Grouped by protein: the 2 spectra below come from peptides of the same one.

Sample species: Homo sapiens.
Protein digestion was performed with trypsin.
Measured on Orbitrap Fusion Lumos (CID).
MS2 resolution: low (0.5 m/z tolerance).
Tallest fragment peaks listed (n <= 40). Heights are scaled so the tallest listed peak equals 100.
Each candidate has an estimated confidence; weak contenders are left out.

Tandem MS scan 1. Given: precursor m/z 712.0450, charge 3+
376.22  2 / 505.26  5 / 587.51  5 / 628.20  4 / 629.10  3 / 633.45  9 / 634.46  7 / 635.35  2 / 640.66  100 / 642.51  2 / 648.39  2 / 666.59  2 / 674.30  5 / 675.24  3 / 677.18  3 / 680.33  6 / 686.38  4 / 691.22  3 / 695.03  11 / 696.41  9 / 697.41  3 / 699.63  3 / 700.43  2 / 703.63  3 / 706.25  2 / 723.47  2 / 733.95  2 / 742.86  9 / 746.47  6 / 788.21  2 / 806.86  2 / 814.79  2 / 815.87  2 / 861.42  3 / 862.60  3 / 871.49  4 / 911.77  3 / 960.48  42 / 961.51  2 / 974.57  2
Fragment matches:
376.22  y(1)
505.26  y(2)
633.45  y(3)
640.66  y(12)^3
666.59  y(7)^2
695.03  b(10)^2
723.47  y(8)^2
742.86  b(11)-NH3^2 or b(11)-H2O^2
746.47  y(4)
861.42  y(5)
960.48  y(12)^2
974.57  y(6)
Sequence: NTPC(cam)SENK(tmt)LDIQEK(tmt), probability 0.99

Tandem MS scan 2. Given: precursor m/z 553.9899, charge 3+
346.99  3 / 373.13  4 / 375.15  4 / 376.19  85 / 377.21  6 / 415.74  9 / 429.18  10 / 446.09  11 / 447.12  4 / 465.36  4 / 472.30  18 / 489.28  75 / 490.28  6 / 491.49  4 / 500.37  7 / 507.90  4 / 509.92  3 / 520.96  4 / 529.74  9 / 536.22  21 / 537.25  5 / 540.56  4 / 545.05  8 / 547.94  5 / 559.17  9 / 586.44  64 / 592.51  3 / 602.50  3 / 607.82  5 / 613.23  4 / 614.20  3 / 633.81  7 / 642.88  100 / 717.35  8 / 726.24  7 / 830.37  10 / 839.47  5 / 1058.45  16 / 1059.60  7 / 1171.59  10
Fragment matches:
346.99  b(3)
376.19  y(1)
377.21  y(1) M+1
415.74  b(8)^2 or y(5)^2
446.09  b(4)
447.12  b(4) M+1
489.28  y(2)
490.28  y(2) M+1
507.90  y(7)^2
529.74  b(10)^2
547.94  precursor-H2O^3
559.17  b(5)
586.44  b(11)^2
602.50  y(3)
607.82  y(9)^2
633.81  b(12)-H2O^2
642.88  b(12)^2
717.35  y(4)
830.37  b(8)
1058.45  b(10)
1059.60  b(10) M+1
1171.59  b(11)
Sequence: DC(cam)AVLSAIIDLIK(tmt), probability 0.99

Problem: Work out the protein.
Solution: ATP-dependent DNA/RNA helicase DHX36 (DHX36, Q9H2U1).

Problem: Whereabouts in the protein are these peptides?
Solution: NTPCSENKLDIQEK (132-145), DCAVLSAIIDLIK (976-988).

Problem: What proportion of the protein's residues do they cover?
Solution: 27 of 1008 residues; coverage 3%.